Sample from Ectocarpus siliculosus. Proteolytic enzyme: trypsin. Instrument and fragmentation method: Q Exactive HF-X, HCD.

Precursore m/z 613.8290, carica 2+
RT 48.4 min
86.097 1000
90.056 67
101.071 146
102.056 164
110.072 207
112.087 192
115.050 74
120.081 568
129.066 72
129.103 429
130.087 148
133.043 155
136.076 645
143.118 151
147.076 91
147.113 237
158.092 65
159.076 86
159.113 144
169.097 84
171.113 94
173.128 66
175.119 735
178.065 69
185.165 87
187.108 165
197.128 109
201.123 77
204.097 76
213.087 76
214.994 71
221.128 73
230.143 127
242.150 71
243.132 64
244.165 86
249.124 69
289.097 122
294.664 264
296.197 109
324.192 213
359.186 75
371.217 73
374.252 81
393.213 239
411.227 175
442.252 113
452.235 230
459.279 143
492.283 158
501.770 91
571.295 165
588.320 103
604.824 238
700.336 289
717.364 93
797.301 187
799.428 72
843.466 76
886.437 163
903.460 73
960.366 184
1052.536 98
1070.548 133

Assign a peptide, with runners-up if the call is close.
[Gln->pyro-Glu]-QLVSVEEAGRR [99%]

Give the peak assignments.
86.097	L/I immonium
175.119	y1
700.336	y6-NH3
294.664	y5++
393.213	b4-H2O
604.824	precursor-H2O++
452.235	y8++
324.192	b3
112.087	R-NH3 immonium
411.227	b4
571.295	y5-NH3
187.108	internal-VS
102.056	E immonium
886.437	y8-NH3
492.283	b5-H2O
101.071	Q immonium
159.113	internal-VS-CO
459.279	y4
442.252	y4-NH3
197.128	a2
296.197	a3
588.320	y5
1052.536	b10
717.364	y6
501.770	y9++
169.097	internal-VS-H2O
359.186	y6++
903.460	y8
371.217	y3-NH3
129.066	internal-AG
158.092	y1-NH3

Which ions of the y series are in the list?
y1, y4, y5, y6, y8 and y9.

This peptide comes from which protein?
protochlorophyllide reductase (POR, D8LBZ8), residues 326 to 336.